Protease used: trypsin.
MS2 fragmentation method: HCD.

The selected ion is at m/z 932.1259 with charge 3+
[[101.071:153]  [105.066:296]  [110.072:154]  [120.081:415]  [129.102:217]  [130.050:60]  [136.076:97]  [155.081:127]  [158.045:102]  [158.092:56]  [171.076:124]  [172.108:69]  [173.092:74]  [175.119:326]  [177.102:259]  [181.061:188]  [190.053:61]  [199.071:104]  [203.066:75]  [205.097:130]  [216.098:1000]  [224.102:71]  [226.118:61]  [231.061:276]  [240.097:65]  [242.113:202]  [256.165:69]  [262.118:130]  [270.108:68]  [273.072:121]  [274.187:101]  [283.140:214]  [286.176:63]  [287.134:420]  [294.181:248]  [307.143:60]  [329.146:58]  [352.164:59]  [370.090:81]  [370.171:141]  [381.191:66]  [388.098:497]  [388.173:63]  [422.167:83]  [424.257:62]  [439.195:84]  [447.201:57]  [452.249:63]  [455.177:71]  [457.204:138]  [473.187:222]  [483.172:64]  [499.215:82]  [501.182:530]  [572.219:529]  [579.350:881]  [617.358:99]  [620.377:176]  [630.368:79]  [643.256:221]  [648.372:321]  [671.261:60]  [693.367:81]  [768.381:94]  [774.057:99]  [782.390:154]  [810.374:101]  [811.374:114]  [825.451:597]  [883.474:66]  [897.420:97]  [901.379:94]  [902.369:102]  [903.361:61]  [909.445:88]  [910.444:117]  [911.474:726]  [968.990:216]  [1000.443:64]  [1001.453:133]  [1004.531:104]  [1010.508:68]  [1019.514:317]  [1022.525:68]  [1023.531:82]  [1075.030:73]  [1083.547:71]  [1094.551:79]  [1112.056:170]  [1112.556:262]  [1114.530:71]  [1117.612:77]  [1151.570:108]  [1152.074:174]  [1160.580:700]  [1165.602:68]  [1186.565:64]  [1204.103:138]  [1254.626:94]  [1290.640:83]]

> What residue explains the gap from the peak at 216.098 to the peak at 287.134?
The two peaks differ by 71.036; this matches alanine (A), residue mass 71.037.

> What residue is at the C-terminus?
R, arginine.

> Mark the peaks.
175.12 is y1 +R, 274.19 is y2 +V, 693.37 is y6, 617.36 is y11^2, 825.45 is y15^2, 911.47 is y17^2 +GD, 968.99 is y18^2 +N[+0.9840], 1019.51 is y19^2 +T, 1083.55 is y20^2 +Q, 1112.06 is y21^2 +G, 1160.58 is y22^2 +P, 1204.10 is y23^2 +S, 1254.63 is y24^2 +T, 216.10 is b2 +SQ, 287.13 is b3 +A, 158.09 is y1-NH3, 172.11 is y3-H2O^2, 1004.53 is y9-NH3, 1117.61 is y10-NH3, 1010.51 is y19-H2O^2, 1075.03 is y20-NH3^2, 1151.57 is y22-H2O^2, 1152.07 is y22-NH3^2, 199.07 is b2-NH3, 270.11 is b3-NH3, 370.17 is b4-H2O, 457.20 is b5-H2O, 224.10 is internal SPG-H2O, 242.11 is internal SPG, 283.14 is internal PGQ, 286.18 is internal LAT, 499.22 is internal PGQTN[+0.9840], 101.07 is immonium Q, 120.08 is immonium F, 1112.56 is y21^2 isotope

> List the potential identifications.
SQATSPGQTN[+0.9840]GDSSLEVLATRFQGSVR
Confidence: high

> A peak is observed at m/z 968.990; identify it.
The m/z 968.990 peak is y18^2, meaning the last 18 residues (NGDSSLEVLATRFQGSVR), charge 2+.

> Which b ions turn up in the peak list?
b2 and b3.